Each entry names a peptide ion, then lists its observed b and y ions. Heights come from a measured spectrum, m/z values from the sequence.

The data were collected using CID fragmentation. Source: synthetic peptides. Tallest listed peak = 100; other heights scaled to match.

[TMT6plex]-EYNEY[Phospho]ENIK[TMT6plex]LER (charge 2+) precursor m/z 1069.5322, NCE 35
359.213 33 b1
417.246 20 y3
501.319 3 y6++
522.276 45 b2
565.840 1 y7++
636.319 63 b3
687.355 3 y8++
765.362 83 b4
774.503 76 y4
808.898 15 y10++
861.413 12 b9++
887.588 33 y5
890.429 82 y11++
917.955 22 b10++
982.476 87 b11++
1001.630 100 y6
1008.391 28 b5
1130.673 25 y7
1137.434 50 b6
1251.477 30 b7
1364.561 36 b8
1373.703 51 y8
1502.745 21 y9
1616.788 30 y10
1721.819 32 b9
1779.852 40 y11
1834.903 11 b10
1963.945 54 b11

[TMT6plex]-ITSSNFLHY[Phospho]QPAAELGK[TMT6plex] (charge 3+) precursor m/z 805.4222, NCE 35
343.254 9 b1
373.734 1 y5++
376.276 21 y1
409.253 1 y6++
433.297 16 y2
444.302 2 b2
457.779 3 y7++
521.808 2 y8++
531.334 2 b3
546.381 18 y3
565.314 19 b8++
618.366 4 b4
643.323 4 y9++
675.424 20 y4
686.829 35 b9++
711.853 14 y10++
732.409 10 b5
746.461 18 y5
750.858 100 b10++
768.395 14 y11++
799.384 3 b11++
817.498 6 y6
834.903 12 b12++
841.929 4 y12++
870.421 14 b13++
879.477 14 b6
898.950 3 y13++
914.551 61 y7
934.943 29 b14++
942.466 7 y14++
985.982 2 y15++
991.485 12 b15++
992.561 24 b7
1019.995 5 b16++
1036.506 6 y16++
1042.609 10 y8
1129.620 9 b8
1285.639 8 y9
1372.650 2 b9
1422.698 1 y10
1500.709 3 b10

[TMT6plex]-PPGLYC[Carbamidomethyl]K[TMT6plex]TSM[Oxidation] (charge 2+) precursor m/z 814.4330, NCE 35
424.276 1 b2
481.297 4 b3
594.381 24 b4
602.799 2 y8++
637.870 27 b7++
688.394 35 b8++
711.391 5 y4
731.910 100 b9++
757.445 13 b5
871.422 7 y5
917.475 6 b6
1034.485 10 y6
1147.569 1 y7
1204.590 3 y8
1301.643 20 y9

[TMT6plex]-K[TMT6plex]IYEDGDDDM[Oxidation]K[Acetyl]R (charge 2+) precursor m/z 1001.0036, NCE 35
345.224 2 y2
492.260 14 y3
505.198 1 y8++
587.428 12 b1
607.287 19 y4
640.350 2 b7++
697.864 3 b8++
700.512 9 b2
707.793 1 y11++
722.314 21 y5
755.377 4 b9++
828.895 1 b10++
837.341 2 y6
863.576 7 b3
894.362 60 y7
913.948 6 b11++
992.618 17 b4
1009.389 2 y8
1107.645 100 b5
1138.432 2 y9
1164.667 2 b6
1279.693 35 b7
1301.495 3 y10
1394.720 35 b8
1414.579 5 y11
1509.747 28 b9
1826.888 1 b11

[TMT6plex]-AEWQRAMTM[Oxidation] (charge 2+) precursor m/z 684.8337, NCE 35
267.101 10 y2
301.207 15 b1
313.143 4 y5++
377.173 1 y6++
398.141 2 y3
430.250 45 b2
450.748 30 b5++
469.179 4 y4
470.212 2 y7++
486.267 16 b6++
534.734 2 y8++
551.787 37 b7++
602.311 100 b8++
616.329 17 b3
625.280 14 y5
744.388 14 b4
753.338 9 y6
900.489 5 b5
939.418 32 y7
971.526 3 b6
1068.460 15 y8
1102.567 12 b7
1203.614 6 b8

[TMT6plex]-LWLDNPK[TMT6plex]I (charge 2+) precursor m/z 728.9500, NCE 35
343.254 44 b1
408.245 2 y5++
489.360 5 y2
529.334 26 b2
557.827 8 y7++
586.413 35 y3
642.418 18 b3
663.403 66 b7++
700.456 100 y4
757.445 95 b4
815.482 17 y5
871.488 21 b5
928.567 20 y6
968.540 1 b6
1114.646 34 y7

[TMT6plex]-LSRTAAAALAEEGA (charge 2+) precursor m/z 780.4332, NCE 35
343.254 2 b1
450.777 5 b7++
476.199 1 y5
486.295 16 b8++
542.837 32 b9++
578.356 25 b10++
586.387 2 b3
589.283 1 y6
642.877 86 b11++
687.435 2 b4
707.399 100 b12++
731.357 1 y8
735.909 41 b13++
758.472 12 b5
829.509 5 b6
900.546 8 b7
971.584 14 b8
1084.668 14 b9
1130.580 1 y12
1155.705 12 b10
1217.612 4 y13
1284.747 7 b11